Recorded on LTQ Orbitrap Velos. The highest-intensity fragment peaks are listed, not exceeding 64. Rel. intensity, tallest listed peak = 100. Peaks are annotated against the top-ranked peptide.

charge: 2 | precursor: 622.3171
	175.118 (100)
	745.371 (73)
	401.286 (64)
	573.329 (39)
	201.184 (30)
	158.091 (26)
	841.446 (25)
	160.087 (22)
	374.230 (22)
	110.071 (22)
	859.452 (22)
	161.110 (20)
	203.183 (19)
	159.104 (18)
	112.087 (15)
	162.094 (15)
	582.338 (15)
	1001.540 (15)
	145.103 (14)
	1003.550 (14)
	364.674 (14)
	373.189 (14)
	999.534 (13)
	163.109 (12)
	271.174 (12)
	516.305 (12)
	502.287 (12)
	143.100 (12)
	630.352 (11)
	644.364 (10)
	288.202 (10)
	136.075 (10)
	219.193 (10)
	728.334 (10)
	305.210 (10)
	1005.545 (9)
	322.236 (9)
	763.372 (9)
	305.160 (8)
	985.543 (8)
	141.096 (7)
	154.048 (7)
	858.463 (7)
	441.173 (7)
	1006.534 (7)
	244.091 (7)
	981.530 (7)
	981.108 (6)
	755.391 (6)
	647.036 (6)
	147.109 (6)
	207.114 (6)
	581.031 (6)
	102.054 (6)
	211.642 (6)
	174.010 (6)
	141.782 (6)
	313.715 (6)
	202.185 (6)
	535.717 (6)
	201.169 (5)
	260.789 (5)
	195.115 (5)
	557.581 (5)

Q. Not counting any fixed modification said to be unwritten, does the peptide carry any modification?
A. Yes, list an iTRAQ 8-plex tag on the N-terminus and phosphorylation on S1.

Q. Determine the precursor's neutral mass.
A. First m/z − 1.00728, then × 2: 1242.620 Da.

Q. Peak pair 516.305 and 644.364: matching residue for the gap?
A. The interval measures 128.059 and matches glutamine (Q), residue mass 128.059.

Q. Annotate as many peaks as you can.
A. y1 +R at 175.118, y2 +L at 288.202, y3 +L at 401.286, y4 +D at 516.305, y5 +Q at 644.364, b3 +[+304.2054]-S[+79.9663]QQ at 728.334, y1-NH3 at 158.091, y2-NH3 at 271.174, y6-NH3 at 755.391, b2-H3PO4 at 502.287, b3-H3PO4 at 630.352, b4-H3PO4 at 745.371, b5-H3PO4 at 858.463, p-H3PO4 2+ at 573.329, internal-QD at 244.091, Imm-R-NH3 at 112.087, whole tag at 305.210

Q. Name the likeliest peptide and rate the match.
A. [+304.2054]-S[+79.9663]QQDLLR
Conf.: very high
Not ruled out: none found